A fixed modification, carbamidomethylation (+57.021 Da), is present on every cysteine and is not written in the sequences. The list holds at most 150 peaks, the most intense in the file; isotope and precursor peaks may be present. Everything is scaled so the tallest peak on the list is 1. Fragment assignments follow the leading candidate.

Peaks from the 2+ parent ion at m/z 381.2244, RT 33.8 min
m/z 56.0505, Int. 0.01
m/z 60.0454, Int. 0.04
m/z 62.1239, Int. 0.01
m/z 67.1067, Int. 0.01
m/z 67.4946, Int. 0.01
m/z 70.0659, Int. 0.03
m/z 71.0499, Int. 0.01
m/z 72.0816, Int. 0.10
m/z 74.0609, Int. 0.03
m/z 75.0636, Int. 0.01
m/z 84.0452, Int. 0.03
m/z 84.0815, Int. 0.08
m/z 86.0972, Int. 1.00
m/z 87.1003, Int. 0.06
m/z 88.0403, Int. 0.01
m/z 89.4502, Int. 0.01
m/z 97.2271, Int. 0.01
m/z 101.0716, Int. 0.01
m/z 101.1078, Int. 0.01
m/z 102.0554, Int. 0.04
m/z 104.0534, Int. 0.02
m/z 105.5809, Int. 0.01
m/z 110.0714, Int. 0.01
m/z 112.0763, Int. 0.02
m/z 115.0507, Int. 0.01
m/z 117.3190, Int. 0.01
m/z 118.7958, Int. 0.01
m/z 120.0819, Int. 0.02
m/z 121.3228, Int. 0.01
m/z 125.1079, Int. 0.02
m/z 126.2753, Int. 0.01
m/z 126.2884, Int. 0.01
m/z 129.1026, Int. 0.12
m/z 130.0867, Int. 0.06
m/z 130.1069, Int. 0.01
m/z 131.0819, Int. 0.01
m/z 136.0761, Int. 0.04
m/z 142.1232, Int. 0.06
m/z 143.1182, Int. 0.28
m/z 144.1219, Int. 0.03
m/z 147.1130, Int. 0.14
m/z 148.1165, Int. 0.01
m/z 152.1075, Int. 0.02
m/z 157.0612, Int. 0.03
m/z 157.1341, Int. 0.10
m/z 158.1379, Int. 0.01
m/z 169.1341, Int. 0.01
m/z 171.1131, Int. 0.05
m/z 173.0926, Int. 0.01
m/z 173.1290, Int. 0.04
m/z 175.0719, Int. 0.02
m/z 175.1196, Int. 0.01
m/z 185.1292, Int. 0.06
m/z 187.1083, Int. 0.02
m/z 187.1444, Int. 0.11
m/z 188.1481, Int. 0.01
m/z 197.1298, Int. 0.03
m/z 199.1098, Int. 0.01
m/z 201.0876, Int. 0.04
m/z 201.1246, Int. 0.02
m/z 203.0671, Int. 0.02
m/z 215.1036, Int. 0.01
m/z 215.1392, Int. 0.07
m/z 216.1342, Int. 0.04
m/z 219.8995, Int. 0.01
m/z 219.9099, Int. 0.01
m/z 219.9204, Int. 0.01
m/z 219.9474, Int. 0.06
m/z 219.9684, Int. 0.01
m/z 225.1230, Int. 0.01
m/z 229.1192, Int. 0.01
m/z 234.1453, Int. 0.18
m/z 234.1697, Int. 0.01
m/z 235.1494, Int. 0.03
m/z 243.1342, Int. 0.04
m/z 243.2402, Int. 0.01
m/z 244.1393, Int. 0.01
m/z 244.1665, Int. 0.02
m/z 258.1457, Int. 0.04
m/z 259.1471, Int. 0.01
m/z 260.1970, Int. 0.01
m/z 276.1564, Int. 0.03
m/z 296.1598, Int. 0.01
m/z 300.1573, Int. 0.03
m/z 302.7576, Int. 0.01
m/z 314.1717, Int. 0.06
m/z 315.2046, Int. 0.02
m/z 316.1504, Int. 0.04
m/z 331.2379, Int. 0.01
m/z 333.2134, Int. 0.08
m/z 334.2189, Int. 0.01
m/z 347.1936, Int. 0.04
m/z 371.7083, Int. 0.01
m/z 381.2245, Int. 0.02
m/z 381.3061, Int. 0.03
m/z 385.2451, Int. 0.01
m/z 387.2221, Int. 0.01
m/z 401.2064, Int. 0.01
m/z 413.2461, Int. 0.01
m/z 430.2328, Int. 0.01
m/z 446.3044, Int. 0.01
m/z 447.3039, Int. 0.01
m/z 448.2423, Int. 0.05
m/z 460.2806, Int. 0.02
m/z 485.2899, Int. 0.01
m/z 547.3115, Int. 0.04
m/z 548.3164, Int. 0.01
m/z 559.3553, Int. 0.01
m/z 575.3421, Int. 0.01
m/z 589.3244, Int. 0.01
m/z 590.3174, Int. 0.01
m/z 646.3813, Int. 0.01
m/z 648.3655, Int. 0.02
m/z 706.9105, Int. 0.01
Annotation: y1 = 147.1130, y2 = 234.1453, y3 = 333.2134, y4 = 448.2423, y5 = 547.3115, b2 = 215.1392, y1-H2O = 129.1026, y1-NH3 = 130.0867, y2-H2O = 216.1342, y3-H2O = 315.2046, y4-H2O = 430.2328, b2-H2O = 197.1298, a2 = 187.1444, parent++ = 381.2245, int(TV-CO) = 173.1290, int(VS) = 187.1083, int(TV) = 201.1246, int(VD) = 215.1036, int(VDV) = 314.1717, int(TVD) = 316.1504, int(VDVS) = 401.2064, imm. S = 60.0454, imm. V = 72.0816, imm. T = 74.0609, imm. K-NH3 = 84.0815, imm. L/I = 86.0972, imm. D = 88.0403, imm. K = 101.1078, imm. T isotope = 75.0636, imm. L/I isotope = 87.1003, y1-H2O isotope = 130.1069, y1 isotope = 148.1165, a2 isotope = 188.1481, y2 isotope = 235.1494, y3 isotope = 334.2189, y5 isotope = 548.3164
Peptide call: LTVDVSK
How sure: 99%
Modifications: none
Precursor error: +1.5 ppm
Bond coverage: 5 of 6
Protein: Ryanodine receptor (RyR, Q24498)
Location: 2720-2726
Species: Drosophila melanogaster
Observed mass: 760.434 Da
Residues whose order the peaks leave open: L1-T2
Probable second peptide in the scan: GLELAEK (2+), giving b2 = 171.1131, y2 = 276.1564, b3 = 300.1573, y3 = 347.1936, y4 = 460.2806, y5 = 589.3244

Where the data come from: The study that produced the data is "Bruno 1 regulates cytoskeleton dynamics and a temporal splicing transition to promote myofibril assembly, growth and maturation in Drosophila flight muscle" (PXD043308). The sample was taken from Drosophila melanogaster. Conditions of this sample: material: flight muscle. Proteins were subjected to digestion with trypsin. Note that the data were acquired on Q Exactive HF with HCD fragmentation.